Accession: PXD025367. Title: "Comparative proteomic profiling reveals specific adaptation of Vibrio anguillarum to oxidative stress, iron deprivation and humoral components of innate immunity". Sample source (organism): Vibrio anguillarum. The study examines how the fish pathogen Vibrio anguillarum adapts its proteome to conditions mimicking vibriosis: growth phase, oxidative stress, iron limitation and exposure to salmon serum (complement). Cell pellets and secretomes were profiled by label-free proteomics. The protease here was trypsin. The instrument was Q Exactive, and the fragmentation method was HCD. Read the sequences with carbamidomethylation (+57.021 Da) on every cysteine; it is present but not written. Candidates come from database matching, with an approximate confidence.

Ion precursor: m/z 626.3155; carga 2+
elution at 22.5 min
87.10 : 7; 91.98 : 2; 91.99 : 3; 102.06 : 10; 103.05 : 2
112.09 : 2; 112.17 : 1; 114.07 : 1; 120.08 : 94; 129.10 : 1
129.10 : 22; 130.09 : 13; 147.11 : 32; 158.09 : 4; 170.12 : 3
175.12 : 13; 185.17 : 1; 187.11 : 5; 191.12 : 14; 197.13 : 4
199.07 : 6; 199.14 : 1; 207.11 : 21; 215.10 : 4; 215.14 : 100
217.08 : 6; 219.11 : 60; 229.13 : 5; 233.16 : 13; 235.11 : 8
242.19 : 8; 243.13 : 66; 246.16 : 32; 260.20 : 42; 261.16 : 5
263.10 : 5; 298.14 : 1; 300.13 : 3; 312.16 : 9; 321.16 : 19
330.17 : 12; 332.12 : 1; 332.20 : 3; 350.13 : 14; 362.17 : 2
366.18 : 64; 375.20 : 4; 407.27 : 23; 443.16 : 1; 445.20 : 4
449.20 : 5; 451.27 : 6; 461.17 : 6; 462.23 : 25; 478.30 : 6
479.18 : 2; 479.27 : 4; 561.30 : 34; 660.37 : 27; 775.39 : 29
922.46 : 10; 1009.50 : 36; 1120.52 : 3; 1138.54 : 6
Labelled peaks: 215.14 [a2]; 120.08 [immonium F]; 243.13 [b2]; 1009.50 [y9]; 561.30 [y5]; 246.16 [y2]; 775.39 [y7]; 660.37 [y6]; 462.23 [y4]; 207.11 [internal SF-CO]; 350.13 [internal SFD]; 175.12 [y1]; 330.17 [b3]; 102.06 [immonium E]; 922.46 [y8]; 312.16 [b3-H2O]; 235.11 [internal SF]; 217.08 [internal ES]; 199.07 [internal ES-H2O]; 1138.54 [y10]; 187.11 [internal VS]; 263.10 [internal FD]; 229.13 [y2-NH3]; 449.20 [internal SFDV]; 445.20 [y4-NH3]; 215.10 [internal DV]; 375.20 [y3]; 158.09 [y1-NH3]; 1120.52 [y10-H2O]; 362.17 [internal FDV]; 112.09 [immonium R-NH3]; 479.18 [internal ESFD]; 332.12 [internal SFD-H2O]; 199.14 [internal VV]
Best match: IESFDVVSEAR (near certain)
Elemental formula: C54H86N14O20 | Calculated monoisotopic mass: 1250.6143 Da | Precursor mass error: +1.7 ppm | Share of listed intensity explained: 62% | Bonds covered: 10 of 10 | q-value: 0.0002 | Order not fixed by the main ion series: none